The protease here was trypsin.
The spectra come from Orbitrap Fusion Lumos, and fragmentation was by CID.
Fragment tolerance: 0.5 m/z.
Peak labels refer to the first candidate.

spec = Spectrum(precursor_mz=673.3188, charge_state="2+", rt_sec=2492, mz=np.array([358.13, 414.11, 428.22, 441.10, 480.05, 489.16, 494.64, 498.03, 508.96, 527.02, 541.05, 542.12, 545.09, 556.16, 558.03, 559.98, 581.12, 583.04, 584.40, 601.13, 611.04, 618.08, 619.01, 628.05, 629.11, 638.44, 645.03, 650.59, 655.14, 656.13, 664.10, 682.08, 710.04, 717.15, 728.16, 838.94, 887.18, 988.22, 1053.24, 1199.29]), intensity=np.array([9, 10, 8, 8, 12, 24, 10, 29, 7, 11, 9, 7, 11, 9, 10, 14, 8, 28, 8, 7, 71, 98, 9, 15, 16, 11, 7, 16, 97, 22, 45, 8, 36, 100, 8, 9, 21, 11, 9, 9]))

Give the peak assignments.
{"y6": 717.15, "y5": 618.08, "b5-H2O": 611.04, "p-H2O++": 664.10, "b6-H2O": 710.04, "b4-H2O": 498.03, "y4": 489.16, "y8": 887.18, "b5": 629.11, "y9": 988.22, "y9++": 494.64, "b10": 1199.29, "b9-H2O": 1053.24, "y5 M+1": 619.01, "b6": 728.16}

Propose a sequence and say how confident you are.
EC[Nethylmaleimide]TGLVEDVQK (confident, 99%)

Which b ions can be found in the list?
b5, b6 and b10.